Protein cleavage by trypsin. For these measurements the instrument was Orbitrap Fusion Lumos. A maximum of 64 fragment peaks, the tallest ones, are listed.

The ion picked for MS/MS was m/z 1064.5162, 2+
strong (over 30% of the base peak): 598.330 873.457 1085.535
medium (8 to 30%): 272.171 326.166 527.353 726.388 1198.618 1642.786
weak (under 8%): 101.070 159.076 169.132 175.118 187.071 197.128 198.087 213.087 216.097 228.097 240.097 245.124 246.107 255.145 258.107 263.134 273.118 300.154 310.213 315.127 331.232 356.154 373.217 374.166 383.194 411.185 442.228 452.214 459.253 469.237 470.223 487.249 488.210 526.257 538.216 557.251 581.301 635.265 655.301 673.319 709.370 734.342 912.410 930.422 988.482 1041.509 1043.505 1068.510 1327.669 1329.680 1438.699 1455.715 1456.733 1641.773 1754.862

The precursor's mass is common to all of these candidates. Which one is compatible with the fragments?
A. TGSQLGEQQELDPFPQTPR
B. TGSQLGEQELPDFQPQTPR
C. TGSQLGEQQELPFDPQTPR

Option B.

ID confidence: confident, 99%
Fragment annotation: 101.070 immonium Q | 159.076 b2 | 175.118 y1 | 187.071 int GE | 198.087 int SQ-H2O | 213.087 int PD | 216.097 int SQ | 228.097 b3-H2O | 240.097 int EQ-H2O | 246.107 b3 | 255.145 y2-NH3 | 258.107 int EQ | 272.171 y2 | 273.118 int GSQ | 300.154 int LGE | 315.127 int GEQ | 356.154 b4-H2O | 373.217 y3 | 374.166 b4 | 459.253 a5 | 469.237 b5-H2O | 470.223 b5-NH3 | 487.249 b5 | 488.210 int PDFQ | 526.257 b6-H2O | 581.301 y5-NH3 | 598.330 y5 | 655.301 b7-H2O | 673.319 b7 | 709.370 y6-NH3 | 726.388 y6 | 873.457 y7 | 912.410 b9-H2O | 930.422 b9 | 988.482 y8 | 1043.505 b10 | 1068.510 y9-NH3 | 1085.535 y9 | 1198.618 y10 | 1327.669 y11 | 1438.699 y12-NH3 | 1455.715 y12 | 1641.773 y14 | 1642.786 y14 M+1 | 1754.862 y15